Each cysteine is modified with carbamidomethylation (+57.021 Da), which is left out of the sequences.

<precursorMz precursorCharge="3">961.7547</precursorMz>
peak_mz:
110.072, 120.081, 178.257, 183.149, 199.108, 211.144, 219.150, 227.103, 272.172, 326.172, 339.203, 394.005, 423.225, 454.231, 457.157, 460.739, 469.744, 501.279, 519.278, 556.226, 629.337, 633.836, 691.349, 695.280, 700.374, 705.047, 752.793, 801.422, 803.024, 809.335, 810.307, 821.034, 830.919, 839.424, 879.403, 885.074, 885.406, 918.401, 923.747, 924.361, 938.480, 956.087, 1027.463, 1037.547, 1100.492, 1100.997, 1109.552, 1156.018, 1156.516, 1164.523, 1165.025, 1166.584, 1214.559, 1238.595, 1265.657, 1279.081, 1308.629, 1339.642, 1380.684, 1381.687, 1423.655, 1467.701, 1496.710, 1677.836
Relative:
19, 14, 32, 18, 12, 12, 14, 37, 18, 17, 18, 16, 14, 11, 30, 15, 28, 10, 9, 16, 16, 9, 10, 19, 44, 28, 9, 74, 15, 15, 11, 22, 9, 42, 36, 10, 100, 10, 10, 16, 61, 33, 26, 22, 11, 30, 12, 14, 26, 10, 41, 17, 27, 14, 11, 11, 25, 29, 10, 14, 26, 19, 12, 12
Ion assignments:
* 110.072 = immonium H
* 120.081 = immonium F
* 272.172 = y2
* 326.172 = int. PEV
* 454.231 = int. PEVQ
* 457.157 = b4
* 460.739 = y8-H2O++
* 469.744 = y8++
* 501.279 = y4
* 519.278 = y9++
* 556.226 = b5
* 629.337 = y5
* 700.374 = y6
* 801.422 = y7
* 885.074 = y22+++
* 938.480 = y8
* 956.087 = precursor-NH3+++
* 1037.547 = y9
* 1100.492 = y18++
* 1156.018 = y19-NH3++
* 1156.516 = y19-NH3++ isotope
* 1164.523 = y19++
* 1166.584 = y10
* 1265.657 = y11
* 1380.684 = y12
* 1381.687 = y12 isotope
Interpretation: DDPEVQFSWFVDDVEVHTAQTQPR + a calcium ion in place of two protons (+37.947 Da) (site open)
Conf.: 90%
Precursor neutral mass: 2882.242 Da

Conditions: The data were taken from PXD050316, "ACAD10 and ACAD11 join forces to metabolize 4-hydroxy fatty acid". Sample organism: Homo sapiens. Recorded for this sample: material: cell lysate affinity pull-down; extract: anti-HA pull-down. The peptides result from digestion with trypsin. MS2 spectra: HCD, acquired on Orbitrap Fusion Lumos.